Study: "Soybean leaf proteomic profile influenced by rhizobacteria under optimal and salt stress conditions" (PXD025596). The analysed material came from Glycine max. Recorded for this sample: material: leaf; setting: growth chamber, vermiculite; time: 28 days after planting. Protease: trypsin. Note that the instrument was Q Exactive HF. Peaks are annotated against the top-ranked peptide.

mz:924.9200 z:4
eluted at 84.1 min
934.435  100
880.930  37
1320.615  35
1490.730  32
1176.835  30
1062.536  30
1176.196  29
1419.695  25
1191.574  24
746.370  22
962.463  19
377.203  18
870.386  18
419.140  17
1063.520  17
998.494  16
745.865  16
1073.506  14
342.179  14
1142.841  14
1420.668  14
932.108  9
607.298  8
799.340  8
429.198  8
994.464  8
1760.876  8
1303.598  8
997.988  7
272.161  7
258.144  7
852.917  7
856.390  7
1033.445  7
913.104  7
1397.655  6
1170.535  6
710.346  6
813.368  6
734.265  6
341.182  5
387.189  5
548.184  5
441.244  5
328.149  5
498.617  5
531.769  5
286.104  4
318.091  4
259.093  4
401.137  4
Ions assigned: y3 +TEK = 377.203; y5 +TE = 607.298; y8 +PTE = 934.435; y9 +K = 1062.536; y9++ = 531.769; y10 +E = 1191.574; y11 +E = 1320.615; y12 +V = 1419.695; y12++ = 710.346; y13 +A = 1490.730; y13++ = 745.865; y17 = 1760.876; y17++ = 880.930; y18++ +Y = 962.463; y19++ +A = 997.988; y32+++ = 1176.196; b3 +AVT = 272.161; y2-H2O = 258.144; y11-NH3 = 1303.598; b4-H2O = 341.182; EE internal = 259.093; SDD internal = 318.091; PTE internal = 328.149; EKE internal = 387.189; TSDD internal = 419.140; AVEE internal = 429.198; y13++ M+1 = 746.370; y19++ M+1 = 998.494
Proposed peptide: AVTSDDEWGPEKEEEAYGGGVAVEEKPTETETEK - 0.90
PTMs: none | Molecular formula: C157H238N38O65 | Mass error: +0.6 ppm | From protein: Plastid lipid-associated protein/fibrillin conserved domain-containing protein (LOC100800029, I1KZW8) | Location: 54-87 | Species: Glycine max | Precursor neutral mass: 3695.651 Da | Order not shown by the fragments: A1-V2, S4-E15, G18-V21, P27-E29, T30-E31, T32-K34